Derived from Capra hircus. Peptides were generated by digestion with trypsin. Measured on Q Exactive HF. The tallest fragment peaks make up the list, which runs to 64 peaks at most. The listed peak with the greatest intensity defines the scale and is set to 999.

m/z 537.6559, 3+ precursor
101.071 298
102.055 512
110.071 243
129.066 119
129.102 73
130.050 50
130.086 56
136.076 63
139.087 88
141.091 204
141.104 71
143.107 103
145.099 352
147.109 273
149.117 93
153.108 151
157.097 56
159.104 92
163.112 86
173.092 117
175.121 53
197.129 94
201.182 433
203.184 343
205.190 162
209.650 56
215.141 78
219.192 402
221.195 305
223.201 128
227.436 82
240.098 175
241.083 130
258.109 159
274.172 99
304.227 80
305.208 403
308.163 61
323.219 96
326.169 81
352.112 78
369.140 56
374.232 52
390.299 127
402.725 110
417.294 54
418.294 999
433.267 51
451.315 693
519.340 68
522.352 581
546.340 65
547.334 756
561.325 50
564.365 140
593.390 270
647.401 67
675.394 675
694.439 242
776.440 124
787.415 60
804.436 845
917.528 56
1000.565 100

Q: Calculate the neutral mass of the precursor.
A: It is 1609.946 Da, since (m/z − 1.00728) × 3 gives that value.

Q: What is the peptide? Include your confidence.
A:
* [iTRAQ8plex]-IEQELTAAK[iTRAQ8plex] | almost certain

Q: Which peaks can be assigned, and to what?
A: {"101.071": "imm Q", "102.055": "imm E", "173.092": "internal-TA", "240.098": "internal-EQ-18", "258.109": "internal-EQ", "390.299": "a1", "418.294": "b1", "451.315": "y1", "519.340": "a2", "522.352": "y2", "547.334": "b2", "593.390": "y3", "647.401": "a3", "675.394": "b3", "694.439": "y4", "776.440": "a4", "787.415": "b4-17", "804.436": "b4", "917.528": "b5", "1000.565": "b6-18"}

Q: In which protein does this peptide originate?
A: Charged multivesicular body protein 4B (CHMP4B, A0A452EQ33), residues 47 to 55.